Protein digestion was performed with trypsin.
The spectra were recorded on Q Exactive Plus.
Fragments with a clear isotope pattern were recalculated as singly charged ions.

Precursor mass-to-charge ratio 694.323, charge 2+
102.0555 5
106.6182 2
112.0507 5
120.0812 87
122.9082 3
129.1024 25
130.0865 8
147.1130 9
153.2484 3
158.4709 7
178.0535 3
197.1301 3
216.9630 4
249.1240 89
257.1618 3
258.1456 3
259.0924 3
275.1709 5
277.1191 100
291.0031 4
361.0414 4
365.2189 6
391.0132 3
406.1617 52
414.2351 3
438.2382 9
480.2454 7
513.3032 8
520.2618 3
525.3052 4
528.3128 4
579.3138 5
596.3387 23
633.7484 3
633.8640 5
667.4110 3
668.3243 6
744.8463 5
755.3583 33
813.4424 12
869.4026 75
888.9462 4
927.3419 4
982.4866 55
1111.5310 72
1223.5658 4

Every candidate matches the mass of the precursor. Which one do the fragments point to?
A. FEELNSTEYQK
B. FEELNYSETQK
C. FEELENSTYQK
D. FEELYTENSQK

A

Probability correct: 0.99
Identified fragments:
* 147.1130 = y1
* 275.1709 = y2
* 438.2382 = y3
* 668.3243 = y5
* 755.3583 = y6
* 869.4026 = y7
* 982.4866 = y8
* 1111.5310 = y9
* 277.1191 = b2
* 406.1617 = b3
* 129.1024 = y1-18
* 130.0865 = y1-17
* 257.1618 = y2-18
* 258.1456 = y2-17
* 249.1240 = a2
* 259.0924 = internal EE
* 102.0555 = immonium E
* 120.0812 = immonium F